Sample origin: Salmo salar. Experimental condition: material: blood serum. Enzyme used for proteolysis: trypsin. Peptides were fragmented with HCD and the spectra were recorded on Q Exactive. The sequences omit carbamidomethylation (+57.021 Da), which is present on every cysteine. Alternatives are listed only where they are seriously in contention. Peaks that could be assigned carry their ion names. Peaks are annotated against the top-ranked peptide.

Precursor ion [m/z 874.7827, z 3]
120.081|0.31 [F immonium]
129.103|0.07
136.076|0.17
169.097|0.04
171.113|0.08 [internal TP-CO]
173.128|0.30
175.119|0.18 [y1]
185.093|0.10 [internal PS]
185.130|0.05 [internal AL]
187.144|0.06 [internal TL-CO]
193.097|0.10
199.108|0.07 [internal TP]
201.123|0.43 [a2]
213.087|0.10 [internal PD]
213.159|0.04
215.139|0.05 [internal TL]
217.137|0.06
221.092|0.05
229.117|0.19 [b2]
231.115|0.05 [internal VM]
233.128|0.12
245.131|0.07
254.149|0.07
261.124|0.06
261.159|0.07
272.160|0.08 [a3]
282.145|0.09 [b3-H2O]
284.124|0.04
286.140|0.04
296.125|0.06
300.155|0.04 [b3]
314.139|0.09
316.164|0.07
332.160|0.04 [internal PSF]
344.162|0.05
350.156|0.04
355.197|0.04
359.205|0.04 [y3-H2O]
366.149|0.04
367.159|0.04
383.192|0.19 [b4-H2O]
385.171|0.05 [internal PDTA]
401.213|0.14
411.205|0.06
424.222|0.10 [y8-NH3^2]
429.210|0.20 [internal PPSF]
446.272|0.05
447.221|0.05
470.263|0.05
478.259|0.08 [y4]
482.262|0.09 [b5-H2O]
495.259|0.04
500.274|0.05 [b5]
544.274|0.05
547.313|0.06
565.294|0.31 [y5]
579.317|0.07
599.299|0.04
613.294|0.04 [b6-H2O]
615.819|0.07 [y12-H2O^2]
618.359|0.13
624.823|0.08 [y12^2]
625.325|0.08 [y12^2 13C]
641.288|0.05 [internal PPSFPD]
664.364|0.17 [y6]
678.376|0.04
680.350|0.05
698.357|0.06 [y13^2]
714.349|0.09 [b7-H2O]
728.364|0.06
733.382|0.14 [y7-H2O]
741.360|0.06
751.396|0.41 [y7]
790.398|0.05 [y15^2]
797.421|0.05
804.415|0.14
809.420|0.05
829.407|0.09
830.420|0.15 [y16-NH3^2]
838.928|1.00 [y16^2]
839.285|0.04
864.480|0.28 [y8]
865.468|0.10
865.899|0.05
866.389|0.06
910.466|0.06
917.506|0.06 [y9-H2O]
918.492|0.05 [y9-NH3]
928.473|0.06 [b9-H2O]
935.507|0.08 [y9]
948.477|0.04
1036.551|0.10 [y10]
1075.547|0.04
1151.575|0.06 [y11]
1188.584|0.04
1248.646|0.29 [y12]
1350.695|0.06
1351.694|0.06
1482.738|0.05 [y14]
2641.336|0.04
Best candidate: VEATVMTLTPPSFPDTALSVSTTTR
P(correct): 0.99
Mods: none | Calculated mass: 2621.3258 Da | Intensity explained: 64% | Protein match: Complement component C8 gamma chain (CO8G, B9EM38) | Residues: 84-108 | Species: Salmo salar | Neutral mass: 2621.326 Da | Residues the ladder does not order: V1-E2, T4-V5, M6-T9